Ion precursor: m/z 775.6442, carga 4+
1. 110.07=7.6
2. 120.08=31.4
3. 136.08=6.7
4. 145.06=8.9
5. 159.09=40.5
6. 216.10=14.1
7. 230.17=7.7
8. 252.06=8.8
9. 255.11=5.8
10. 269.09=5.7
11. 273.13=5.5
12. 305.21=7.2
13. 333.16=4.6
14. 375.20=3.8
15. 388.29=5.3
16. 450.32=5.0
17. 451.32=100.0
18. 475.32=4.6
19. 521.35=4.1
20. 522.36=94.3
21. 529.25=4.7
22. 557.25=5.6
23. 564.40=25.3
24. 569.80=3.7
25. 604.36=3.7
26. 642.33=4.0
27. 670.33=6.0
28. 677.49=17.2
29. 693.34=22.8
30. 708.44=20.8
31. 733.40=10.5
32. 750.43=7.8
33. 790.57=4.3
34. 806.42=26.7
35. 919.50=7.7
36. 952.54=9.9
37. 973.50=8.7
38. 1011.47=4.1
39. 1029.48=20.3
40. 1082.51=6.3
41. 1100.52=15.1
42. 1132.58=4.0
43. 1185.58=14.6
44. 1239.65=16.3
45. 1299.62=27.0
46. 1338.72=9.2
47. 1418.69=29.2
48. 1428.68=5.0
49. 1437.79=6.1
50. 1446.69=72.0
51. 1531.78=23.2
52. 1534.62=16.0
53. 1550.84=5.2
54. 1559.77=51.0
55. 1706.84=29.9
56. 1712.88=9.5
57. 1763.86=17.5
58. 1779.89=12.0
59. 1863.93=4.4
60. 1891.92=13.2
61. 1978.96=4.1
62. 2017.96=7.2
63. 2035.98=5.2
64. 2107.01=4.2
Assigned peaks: 110.07 Imm-H, 120.08 Imm-F, 145.06 b2, 159.09 Imm-W, 216.10 b3, 305.21 cleaved tag, 333.16 int(FGQ), 375.20 int(NFI), 451.32 y1, 522.36 y2, 529.25 a6, 557.25 b6, 642.33 a7, 670.33 b7, 708.44 y3, 973.50 b9, 1082.51 b21++, 1185.58 b11, 1299.62 b12, 1418.69 a13, 1428.68 b13-H2O, 1446.69 b13, 1531.78 a14, 1559.77 b14, 1706.84 b15, 1763.86 b16, 1863.93 a17, 1891.92 b17, 1978.96 b18, 2017.96 b19-H2O, 2035.98 b19, 2107.01 b20
Putative IDs:
#1 SGAFGHLFRPDNFIFGQSGAGNNWAK[TMTpro]: 0.99
Formula: C136[13C]7H204N38[15N]2O38; Theoretical neutral mass: 3098.5436 Da; Explained intensity: 68%; Cleavages seen: 19 of 25; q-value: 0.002; Protein: Tubulin beta-3 chain (Tubb3, Q4QRB4); Protein positions: 78-103; Residues the ladder does not order: S1-G2, F4-H6, F8-R9, P10-D11

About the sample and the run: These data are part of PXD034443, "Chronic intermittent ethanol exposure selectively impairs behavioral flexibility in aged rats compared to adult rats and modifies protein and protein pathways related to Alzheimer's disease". Sample: Rattus norvegicus. Recorded for this sample: material: hippocampus; time: young adult (8 weeks old at start); extract: phosphopeptide enrichment; tmt mix: ethanol gavage and water gavage rats; fraction: 3. Enzyme: trypsin. MS instrument: Q Exactive HF.